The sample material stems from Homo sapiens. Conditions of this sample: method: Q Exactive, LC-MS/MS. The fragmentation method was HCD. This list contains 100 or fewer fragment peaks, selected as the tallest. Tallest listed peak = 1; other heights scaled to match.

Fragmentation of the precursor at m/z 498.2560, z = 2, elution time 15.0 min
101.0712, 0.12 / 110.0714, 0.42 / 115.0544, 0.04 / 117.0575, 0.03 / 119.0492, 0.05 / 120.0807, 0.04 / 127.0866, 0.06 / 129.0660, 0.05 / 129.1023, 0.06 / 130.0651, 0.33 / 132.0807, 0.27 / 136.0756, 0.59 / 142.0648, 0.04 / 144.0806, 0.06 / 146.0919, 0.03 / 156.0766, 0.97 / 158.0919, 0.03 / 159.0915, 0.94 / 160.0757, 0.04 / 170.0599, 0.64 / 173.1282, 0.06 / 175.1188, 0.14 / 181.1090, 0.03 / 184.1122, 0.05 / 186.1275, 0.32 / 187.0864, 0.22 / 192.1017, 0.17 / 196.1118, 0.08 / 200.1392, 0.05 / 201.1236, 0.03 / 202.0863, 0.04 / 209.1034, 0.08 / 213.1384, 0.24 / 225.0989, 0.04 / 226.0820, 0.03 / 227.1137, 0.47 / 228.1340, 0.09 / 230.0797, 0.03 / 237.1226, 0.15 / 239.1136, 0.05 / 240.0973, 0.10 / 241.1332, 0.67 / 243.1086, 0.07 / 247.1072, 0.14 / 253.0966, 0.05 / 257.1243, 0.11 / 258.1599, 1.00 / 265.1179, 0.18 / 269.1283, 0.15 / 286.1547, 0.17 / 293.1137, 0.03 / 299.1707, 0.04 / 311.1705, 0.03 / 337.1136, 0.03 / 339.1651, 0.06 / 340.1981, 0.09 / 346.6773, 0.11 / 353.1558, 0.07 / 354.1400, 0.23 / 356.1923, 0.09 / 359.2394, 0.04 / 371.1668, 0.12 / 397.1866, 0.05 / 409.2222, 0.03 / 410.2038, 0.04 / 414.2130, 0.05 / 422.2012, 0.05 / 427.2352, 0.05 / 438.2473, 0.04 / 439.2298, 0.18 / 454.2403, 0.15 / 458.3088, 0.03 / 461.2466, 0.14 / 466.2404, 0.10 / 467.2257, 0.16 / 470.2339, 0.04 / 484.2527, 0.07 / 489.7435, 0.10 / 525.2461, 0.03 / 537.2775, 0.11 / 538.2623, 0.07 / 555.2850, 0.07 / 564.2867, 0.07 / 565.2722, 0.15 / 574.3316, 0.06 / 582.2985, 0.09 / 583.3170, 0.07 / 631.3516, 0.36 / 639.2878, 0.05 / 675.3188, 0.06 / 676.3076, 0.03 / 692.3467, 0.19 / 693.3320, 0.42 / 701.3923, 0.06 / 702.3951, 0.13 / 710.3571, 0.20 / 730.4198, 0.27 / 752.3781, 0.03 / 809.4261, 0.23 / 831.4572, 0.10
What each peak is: 101.07 -> Q immonium, 110.07 -> H immonium, 156.08 -> y1, 159.09 -> W immonium, 209.10 -> y2-18, 227.11 -> y2, 258.16 -> a2, 286.15 -> b2, 299.17 -> int NIA, 340.20 -> y3, 356.19 -> int VQQ, 371.17 -> int QQN, 397.19 -> b3-17, 414.21 -> b3, 454.24 -> y4, 470.23 -> int VQQN, 484.25 -> int QQNI, 489.74 -> precursor-17^2, 525.25 -> b4-17, 565.27 -> y5-17, 582.30 -> y5, 639.29 -> b5-17, 693.33 -> y6-17, 710.36 -> y6, 752.38 -> b6-17, 809.43 -> y7
Candidates, best first: {"WVQQNIAH": "almost certain"}
PTMs: none | Chemical formula: C45H66N14O12 | Calculated monoisotopic mass: 994.4985 Da | Precursor mass error: -1.0 ppm | Stretches of unproven order: none